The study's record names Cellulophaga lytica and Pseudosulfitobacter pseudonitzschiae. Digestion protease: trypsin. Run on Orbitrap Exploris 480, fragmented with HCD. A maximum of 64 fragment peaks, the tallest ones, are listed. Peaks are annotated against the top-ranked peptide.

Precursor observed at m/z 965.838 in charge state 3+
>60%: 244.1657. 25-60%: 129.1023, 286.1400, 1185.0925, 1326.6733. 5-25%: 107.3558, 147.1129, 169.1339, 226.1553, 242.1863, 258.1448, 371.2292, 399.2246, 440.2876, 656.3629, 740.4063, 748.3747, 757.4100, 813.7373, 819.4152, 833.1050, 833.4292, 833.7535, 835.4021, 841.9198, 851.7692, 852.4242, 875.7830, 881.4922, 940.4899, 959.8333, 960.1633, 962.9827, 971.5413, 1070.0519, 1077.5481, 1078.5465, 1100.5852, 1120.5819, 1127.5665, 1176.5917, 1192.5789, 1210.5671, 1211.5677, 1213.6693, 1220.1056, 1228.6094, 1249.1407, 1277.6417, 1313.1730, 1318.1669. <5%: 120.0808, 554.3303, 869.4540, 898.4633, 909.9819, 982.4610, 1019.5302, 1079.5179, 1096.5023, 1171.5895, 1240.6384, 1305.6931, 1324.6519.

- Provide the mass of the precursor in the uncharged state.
  (m/z − 1.00728) × 3 = 2894.492 Da.

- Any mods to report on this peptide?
  The answer is no.

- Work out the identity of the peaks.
  147.1129 -> y1 +K; 244.1657 -> y2 +P; 440.2876 -> y4 +PV; 554.3303 -> y5 +N; 740.4063 -> y6 +W; 869.4540 -> y7 +E; 940.4899 -> y8 +A; 1077.5481 -> y9 +H; 1192.5789 -> y10 +D; 841.9198 -> y14++; 898.4633 -> y15++ +I; 962.9827 -> y16++ +E; 1019.5302 -> y17++ +L; 1070.0519 -> y18++ +T; 1120.5819 -> y19++ +T; 1185.0925 -> y20++ +E; 1249.1407 -> y21++ +K; 1305.6931 -> y22++ +I; 286.1400 -> b3 +GDI; 399.2246 -> b4 +I; 656.3629 -> b6 +KE; 757.4100 -> b7 +T; 971.5413 -> b9 +TL; 1100.5852 -> b10 +E; 1213.6693 -> b11 +I; 909.9819 -> b16++; 1078.5465 -> b19++ +HAE; 1171.5895 -> b20++ +W; 1228.6094 -> b21++ +N; 1326.6733 -> b23++ +PV; 129.1023 -> y1-H2O; 226.1553 -> y2-H2O; 852.4242 -> y7-NH3; 1176.5917 -> y20-NH3++; 1240.6384 -> y21-NH3++; 1220.1056 -> b21-NH3++; 1318.1669 -> b23-NH3++; 258.1448 -> a3; 371.2292 -> a4; 959.8333 -> prec-H2O+++; 960.1633 -> prec-NH3+++; 242.1863 -> internal-IK; 120.0808 -> immonium F

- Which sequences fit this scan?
  GDIIKETTLEIFNTKDHAEWNPVPK, secure, 99%

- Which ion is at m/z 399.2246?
  Peak at m/z 399.2246, assigned b4: the first 4 residues (GDII), charge 1+.